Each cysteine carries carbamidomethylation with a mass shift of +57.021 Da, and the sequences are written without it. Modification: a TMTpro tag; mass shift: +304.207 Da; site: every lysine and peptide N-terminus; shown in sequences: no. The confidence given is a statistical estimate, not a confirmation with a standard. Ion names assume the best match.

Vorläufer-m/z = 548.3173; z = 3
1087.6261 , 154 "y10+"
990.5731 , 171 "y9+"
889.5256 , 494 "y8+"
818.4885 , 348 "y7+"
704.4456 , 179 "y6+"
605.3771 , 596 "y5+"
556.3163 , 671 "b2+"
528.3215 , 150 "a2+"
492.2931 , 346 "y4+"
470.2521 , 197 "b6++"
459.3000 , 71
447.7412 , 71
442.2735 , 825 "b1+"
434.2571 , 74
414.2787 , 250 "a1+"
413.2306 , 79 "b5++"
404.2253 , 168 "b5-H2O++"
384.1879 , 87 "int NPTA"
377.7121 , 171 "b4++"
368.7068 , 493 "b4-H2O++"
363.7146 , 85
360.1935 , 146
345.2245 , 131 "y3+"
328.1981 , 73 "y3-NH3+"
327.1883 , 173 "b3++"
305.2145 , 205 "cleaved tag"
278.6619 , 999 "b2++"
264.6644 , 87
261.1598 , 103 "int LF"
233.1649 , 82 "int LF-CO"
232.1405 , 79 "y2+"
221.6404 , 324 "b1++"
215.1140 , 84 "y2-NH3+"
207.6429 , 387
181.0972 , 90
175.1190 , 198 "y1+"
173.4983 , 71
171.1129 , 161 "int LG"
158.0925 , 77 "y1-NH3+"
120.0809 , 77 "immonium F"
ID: HNPTANVLFLGR
P(correct): 0.99
Alternative assignments: none found
Mods: only the fixed ones
Formula: C68[13C]7H120N20[15N]2O19
Monoisotopic mass: 1641.9276 Da
Precursor error: +1.5 ppm
Bond coverage: 11 of 11
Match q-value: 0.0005
Protein match: Leukocyte elastase inhibitor A (Serpinb1a, Q4G075)
Order not shown by the fragments: none

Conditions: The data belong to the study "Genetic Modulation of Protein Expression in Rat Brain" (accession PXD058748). Sample from Rattus norvegicus. Experimental condition: material: whole brain. Proteins were cut into peptides with trypsin. Instrument = Orbitrap Fusion; fragmentation = HCD.